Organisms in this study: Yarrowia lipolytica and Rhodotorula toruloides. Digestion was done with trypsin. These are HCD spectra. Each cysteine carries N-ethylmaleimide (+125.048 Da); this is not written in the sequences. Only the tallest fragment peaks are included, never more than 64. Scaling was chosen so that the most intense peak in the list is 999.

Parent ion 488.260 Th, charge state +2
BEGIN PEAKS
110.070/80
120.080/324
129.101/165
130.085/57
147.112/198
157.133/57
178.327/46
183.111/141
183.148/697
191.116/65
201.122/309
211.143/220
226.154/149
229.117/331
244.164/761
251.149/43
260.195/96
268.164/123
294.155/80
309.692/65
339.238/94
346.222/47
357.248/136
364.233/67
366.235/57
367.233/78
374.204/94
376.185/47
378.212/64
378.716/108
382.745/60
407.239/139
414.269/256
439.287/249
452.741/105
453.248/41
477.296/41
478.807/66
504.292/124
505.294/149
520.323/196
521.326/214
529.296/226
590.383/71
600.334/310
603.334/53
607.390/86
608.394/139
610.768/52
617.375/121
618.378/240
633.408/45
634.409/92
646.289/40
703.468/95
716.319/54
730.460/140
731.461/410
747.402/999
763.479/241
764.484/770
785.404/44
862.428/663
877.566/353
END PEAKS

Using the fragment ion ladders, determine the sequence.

The precursor is at m/z 488.260, its charge is 2+, and its neutral mass is 974.505 Da.

Reading from the C-terminal end, the y series starts at water plus a proton (19.018):
y1 147.112: +128.094 = K
y2 260.195: +113.083 = L/I
y3 357.248: +97.053 = P
y4 414.269: +57.021 = G
y5 529.296: +115.027 = D
y6 600.334: +71.038 = A
y7 747.402: +147.068 = F
y8 862.428: +115.026 = D
From: last y ion; to: whole peptide (MH+); difference: 113.08 = L/I

The b-ion series, read from the N-terminus, with a start of 1.007 (one proton):
b2 229.117: +228.110 = tentatively D + L/I, or E + V, or M + P, order unknown
b3 376.185: +147.068 = F
b? 716.319: +340.134 = a stretch of undetermined residues
MH+ minus water minus the last b ion: 241.18 = tentatively K + L/I, order unknown

Sequence matched: LDFADGPLK (theoretical mass 974.507 Da). The steps do not tell L from I, so the letters chosen there are not shown by the ladders.

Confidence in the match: 0.99
Peak labels: {"y(1)": 147.11, "y(2)": 260.20, "y(3)": 357.25, "y(4)": 414.27, "y(5)": 529.30, "y(6)": 600.33, "y(7)": 747.40, "y(7)^2+": 374.20, "y(8)": 862.43, "b(2)": 229.12, "b(3)": 376.19, "b(7)": 716.32, "y(1)-H2O": 129.10, "y(1)-NH3": 130.09, "y(3)-H2O": 339.24, "a(2)": 201.12, "int. GPL": 268.16, "imm F": 120.08}